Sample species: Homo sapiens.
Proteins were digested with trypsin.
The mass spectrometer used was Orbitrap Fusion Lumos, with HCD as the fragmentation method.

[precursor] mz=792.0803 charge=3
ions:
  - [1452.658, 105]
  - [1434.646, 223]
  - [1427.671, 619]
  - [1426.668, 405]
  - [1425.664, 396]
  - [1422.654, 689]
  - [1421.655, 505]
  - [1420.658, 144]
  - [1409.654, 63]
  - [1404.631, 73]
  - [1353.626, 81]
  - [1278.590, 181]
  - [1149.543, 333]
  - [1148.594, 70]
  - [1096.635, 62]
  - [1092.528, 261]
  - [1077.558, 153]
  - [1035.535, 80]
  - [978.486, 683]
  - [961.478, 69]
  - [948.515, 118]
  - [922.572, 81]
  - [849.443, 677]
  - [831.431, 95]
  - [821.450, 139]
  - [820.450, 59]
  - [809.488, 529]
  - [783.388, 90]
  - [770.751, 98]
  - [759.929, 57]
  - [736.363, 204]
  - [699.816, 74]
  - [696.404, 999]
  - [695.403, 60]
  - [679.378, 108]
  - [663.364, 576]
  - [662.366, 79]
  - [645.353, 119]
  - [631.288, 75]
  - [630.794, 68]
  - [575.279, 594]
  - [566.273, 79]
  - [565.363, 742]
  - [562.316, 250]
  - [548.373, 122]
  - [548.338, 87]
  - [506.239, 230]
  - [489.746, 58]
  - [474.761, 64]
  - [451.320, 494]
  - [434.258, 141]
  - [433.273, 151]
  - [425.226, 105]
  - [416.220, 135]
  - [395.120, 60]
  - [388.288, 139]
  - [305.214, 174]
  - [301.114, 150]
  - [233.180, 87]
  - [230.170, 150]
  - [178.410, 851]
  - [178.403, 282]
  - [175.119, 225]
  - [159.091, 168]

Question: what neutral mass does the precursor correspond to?
2373.219 Da, i.e. (m/z − 1.00728) × 3.

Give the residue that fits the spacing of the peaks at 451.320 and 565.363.
Difference 114.043, in line with asparagine (N) (residue mass 114.043).

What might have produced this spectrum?
(+304.21)-QETWENGESSLIMNK(+304.21)
Probability correct: 99%

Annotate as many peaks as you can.
imm. W	159.091
int ENG	301.114
whole tag	305.214
b1	433.273
y1	451.320
y2-NH3	548.338
b2	562.316
y2	565.363
b3-H2O	645.353
b3	663.364
y3-NH3	679.378
y3	696.404
y4	809.488
a4	821.450
b4-H2O	831.431
b4	849.443
y5	922.572
b5	978.486
b6	1092.528
y7	1096.635
b7	1149.543
b8	1278.590
b10-H2O	1434.646
b10	1452.658

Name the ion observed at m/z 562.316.
m/z 562.316: b2, the first 2 residues (QE), charge 1+.

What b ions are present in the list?
b1, b2, b3, b4, b5, b6, b7, b8 and b10.